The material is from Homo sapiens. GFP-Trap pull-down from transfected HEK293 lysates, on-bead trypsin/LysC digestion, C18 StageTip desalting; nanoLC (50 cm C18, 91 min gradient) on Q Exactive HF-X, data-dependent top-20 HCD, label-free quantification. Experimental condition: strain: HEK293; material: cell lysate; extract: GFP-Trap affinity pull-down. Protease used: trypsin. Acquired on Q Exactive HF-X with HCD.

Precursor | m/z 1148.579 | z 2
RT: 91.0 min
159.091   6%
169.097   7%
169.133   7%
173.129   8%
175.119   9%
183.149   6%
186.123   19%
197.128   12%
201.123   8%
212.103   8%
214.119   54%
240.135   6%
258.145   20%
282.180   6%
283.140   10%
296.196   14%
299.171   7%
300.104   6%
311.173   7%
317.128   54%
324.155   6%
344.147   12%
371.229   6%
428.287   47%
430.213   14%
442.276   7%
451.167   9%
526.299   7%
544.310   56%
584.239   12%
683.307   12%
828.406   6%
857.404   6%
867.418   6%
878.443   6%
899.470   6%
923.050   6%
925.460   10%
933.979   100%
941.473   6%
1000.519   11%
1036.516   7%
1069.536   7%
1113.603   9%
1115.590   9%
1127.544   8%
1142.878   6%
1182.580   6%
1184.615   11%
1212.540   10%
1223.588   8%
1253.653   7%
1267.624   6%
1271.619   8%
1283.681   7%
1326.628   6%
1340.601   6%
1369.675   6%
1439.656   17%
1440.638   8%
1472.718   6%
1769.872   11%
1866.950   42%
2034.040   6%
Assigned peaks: 428.287 y4+ | 1000.519 y9+ | 1113.603 y10+ +L | 1866.950 y17+ | 933.979 y17++ | 214.119 b2+ +NV | 317.128 b3+ +C | 430.213 b4+ +L | 828.406 y15-NH3++ | 925.460 y17-NH3++ | 300.104 b3-NH3+ | 186.123 a2+ | 169.097 internal-PA | 169.133 internal-VP-CO | 197.128 internal-VP | 282.180 internal-PAL | 324.155 internal-PPE | 584.239 internal-PPEME | 683.307 internal-PPEMEV
Potential peptides:
1. NVCLPPEMEVALTEDQVPALK (90%)
Elemental formula: C100H166N24O33S2
Matched intensity: 52%
Bond coverage: 6 of 20
Species: Homo sapiens
Observed mass: 2295.143 Da
Order taken from the database: N1-V2, P5-A11, T13-V17, P18-K21